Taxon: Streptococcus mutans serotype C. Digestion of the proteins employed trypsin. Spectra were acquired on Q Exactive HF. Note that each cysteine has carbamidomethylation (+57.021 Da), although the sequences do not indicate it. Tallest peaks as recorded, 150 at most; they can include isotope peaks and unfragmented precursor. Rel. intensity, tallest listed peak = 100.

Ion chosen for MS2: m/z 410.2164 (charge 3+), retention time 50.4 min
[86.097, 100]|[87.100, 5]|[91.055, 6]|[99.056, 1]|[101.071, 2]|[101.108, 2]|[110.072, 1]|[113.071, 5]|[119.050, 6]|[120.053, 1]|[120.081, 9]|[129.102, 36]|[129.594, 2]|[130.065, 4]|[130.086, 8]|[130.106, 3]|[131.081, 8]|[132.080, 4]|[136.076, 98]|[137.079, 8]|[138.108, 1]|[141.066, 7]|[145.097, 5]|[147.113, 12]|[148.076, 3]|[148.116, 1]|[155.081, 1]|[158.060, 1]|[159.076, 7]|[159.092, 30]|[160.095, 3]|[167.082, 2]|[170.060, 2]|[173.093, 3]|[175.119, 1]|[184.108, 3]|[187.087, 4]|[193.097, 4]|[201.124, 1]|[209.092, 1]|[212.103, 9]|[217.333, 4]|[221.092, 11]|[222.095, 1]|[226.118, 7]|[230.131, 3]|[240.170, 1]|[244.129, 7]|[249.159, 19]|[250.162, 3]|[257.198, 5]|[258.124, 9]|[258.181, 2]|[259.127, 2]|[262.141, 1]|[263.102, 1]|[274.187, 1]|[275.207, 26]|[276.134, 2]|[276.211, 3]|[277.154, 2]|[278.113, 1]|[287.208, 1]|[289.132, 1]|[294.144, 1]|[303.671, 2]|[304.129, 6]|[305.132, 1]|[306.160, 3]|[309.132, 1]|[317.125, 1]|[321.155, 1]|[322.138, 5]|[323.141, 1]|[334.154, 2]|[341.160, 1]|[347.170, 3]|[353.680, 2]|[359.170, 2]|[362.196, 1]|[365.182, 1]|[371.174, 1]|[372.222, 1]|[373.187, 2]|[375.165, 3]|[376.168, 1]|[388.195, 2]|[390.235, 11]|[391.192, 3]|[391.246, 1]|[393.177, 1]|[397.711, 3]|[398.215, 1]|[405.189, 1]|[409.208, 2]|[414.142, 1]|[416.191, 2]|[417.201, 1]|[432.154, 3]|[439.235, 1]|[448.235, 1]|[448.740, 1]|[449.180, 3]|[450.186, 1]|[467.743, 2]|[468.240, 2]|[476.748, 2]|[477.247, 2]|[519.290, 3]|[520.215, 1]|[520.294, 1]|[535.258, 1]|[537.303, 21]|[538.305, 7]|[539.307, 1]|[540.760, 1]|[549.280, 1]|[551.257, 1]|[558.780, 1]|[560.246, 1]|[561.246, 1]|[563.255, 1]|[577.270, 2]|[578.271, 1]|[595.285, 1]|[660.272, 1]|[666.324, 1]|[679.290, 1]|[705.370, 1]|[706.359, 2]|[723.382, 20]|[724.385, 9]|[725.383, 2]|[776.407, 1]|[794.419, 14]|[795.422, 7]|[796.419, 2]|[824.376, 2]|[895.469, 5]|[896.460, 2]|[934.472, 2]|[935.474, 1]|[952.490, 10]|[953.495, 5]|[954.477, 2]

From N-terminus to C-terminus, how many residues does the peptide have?
Peptide length = 10 residues.

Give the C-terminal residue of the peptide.
Lysine [K].

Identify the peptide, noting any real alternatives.
IYGTAWFDKK, probability 99%

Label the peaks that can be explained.
mz,ion
147.113,y1
275.207,y2
138.108,y2^2
390.235,y3
537.303,y4
723.382,y5
362.196,y5^2
794.419,y6
397.711,y6^2
895.469,y7
448.235,y7^2
952.490,y8
476.748,y8^2
277.154,b2
129.102,y1-H2O
130.086,y1-NH3
257.198,y2-H2O
258.181,y2-NH3
129.594,y2-NH3^2
372.222,y3-H2O
519.290,y4-H2O
705.370,y5-H2O
706.359,y5-NH3
353.680,y5-NH3^2
776.407,y6-H2O
439.235,y7-H2O^2
934.472,y8-H2O
467.743,y8-H2O^2
549.280,y9-H2O^2
249.159,a2
131.081,int(GT-CO)
141.066,int(GT-H2O)
145.097,int(TA-CO)
155.081,int(TA-H2O)
159.076,int(GT)
173.093,int(TA)
193.097,int(YG-CO)
221.092,int(YG)
244.129,int(DK)
258.124,int(AW)
263.102,int(FD)
304.129,int(YGT-H2O)
306.160,int(WF-CO)
322.138,int(YGT)
334.154,int(WF)
341.160,int(TAW-H2O)
359.170,int(TAW)
393.177,int(YGTA)
405.189,int(AWF)
416.191,int(GTAW)
449.180,int(WFD)
86.097,imm. L/I
101.108,imm. K
120.081,imm. F
136.076,imm. Y
159.092,imm. W
87.100,imm. L/I M+1
137.079,imm. Y M+1
148.116,y1 M+1
160.095,imm. W M+1
222.095,int(YG) M+1
250.162,a2 M+1
259.127,int(AW) M+1
276.211,y2 M+1
305.132,int(YGT-H2O) M+1
323.141,int(YGT) M+1
398.215,y6^2 M+1
448.740,y7^2 M+1
450.186,int(WFD) M+1
468.240,y8-H2O^2 M+1
477.247,y8^2 M+1
520.294,y4-H2O M+1
538.305,y4 M+1
539.307,y4 M+2
724.385,y5 M+1
725.383,y5 M+2
795.422,y6 M+1
796.419,y6 M+2
935.474,y8-H2O M+1
953.495,y8 M+1

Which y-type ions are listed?
y1, y2, y3, y4, y5, y6, y7 and y8.

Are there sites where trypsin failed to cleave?
The number of missed sites is 1: after K9.

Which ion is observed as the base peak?
m/z 86.097, ion imm. L/I, the immonium ion of leucine or isoleucine.